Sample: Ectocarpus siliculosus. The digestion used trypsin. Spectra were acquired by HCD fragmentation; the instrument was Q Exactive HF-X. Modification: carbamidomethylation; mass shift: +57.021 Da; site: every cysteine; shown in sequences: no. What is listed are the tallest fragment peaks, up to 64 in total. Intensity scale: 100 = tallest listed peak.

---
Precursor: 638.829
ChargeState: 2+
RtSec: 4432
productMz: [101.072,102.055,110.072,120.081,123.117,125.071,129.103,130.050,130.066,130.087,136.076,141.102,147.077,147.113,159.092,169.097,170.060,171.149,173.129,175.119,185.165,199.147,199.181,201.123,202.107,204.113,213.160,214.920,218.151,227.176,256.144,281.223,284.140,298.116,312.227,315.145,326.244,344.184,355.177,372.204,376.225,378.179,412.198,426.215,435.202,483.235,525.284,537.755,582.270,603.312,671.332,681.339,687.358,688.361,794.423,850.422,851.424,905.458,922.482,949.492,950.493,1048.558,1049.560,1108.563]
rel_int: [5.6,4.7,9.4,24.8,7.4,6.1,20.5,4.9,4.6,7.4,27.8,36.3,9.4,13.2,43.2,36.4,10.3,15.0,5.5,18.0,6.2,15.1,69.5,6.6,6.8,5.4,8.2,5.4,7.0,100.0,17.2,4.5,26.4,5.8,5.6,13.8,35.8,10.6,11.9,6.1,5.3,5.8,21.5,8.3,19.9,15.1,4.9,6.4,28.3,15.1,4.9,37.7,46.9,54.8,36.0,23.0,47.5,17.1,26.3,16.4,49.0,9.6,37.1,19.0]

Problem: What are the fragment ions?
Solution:
147.113,y1
218.151,y2
378.179,y3
435.202,y4
582.270,y5
681.339,y6
794.423,y7
922.482,y8
1108.563,y9
603.312,y10++
169.097,b2
355.177,b3
483.235,b4
129.103,y1-H2O
130.087,y1-NH3
201.123,y2-NH3
905.458,y8-NH3
141.102,a2
412.198,int(PWQ)
525.284,int(PWQI)
101.072,imm(Q)
120.081,imm(F)
159.092,imm(W)

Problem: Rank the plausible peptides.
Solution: APWQIVFGCAK
Est. probability: 0.99
Looks chimeric with: LLVVYPWTQR, 2+, precursor 637.87. Ions: y1 175.119, b2 227.176, b3 326.244, y5 687.358, y6 850.422, y7 949.492, y8 1048.558